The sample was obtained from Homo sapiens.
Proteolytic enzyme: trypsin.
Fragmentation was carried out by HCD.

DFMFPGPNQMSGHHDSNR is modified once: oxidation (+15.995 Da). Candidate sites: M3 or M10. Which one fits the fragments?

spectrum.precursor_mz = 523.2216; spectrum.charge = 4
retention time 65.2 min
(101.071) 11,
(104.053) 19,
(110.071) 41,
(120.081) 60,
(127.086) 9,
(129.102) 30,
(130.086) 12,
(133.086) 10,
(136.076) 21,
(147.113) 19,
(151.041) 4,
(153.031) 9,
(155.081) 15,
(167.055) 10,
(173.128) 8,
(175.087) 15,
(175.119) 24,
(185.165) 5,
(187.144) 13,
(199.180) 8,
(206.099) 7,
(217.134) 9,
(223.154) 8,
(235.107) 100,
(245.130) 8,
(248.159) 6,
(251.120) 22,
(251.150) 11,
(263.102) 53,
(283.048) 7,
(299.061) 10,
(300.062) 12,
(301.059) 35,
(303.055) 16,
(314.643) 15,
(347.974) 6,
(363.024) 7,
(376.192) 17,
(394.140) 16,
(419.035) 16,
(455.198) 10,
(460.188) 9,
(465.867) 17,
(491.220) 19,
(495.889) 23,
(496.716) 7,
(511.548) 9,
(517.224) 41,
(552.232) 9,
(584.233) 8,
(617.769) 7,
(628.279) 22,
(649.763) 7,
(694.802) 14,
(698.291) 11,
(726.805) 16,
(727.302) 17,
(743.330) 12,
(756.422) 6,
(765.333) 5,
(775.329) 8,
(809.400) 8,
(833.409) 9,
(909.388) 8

Checked against y12+++ at 465.867, y14+++ at 517.224 and y13++ at 726.805: M10 fits, no fit for M3. DFMFPGPNQM[+15.9949]SGHHDSNR, modified at M10.

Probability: 99%
Fragment annotation: y1 175.119, y3 376.192, y4 491.220, y5 628.279, y5++ 314.643, y6 765.333, y8 909.388, y8++ 455.198, y11++ 649.763, y12++ 698.291, y12+++ 465.867, y13++ 726.805, y14++ 775.329, y14+++ 517.224, b2 263.102, b3 394.140, y10-NH3++ 584.233, y11-CH4SO++ 617.769, y13-CH4SO++ 694.802, y14-CH4SO++ 743.330, a2 235.107, internal-PG-CO 127.086, internal-PG 155.081, immonium Q 101.071, immonium M 104.053, immonium H 110.071, immonium F 120.081, y13++ isotope 727.302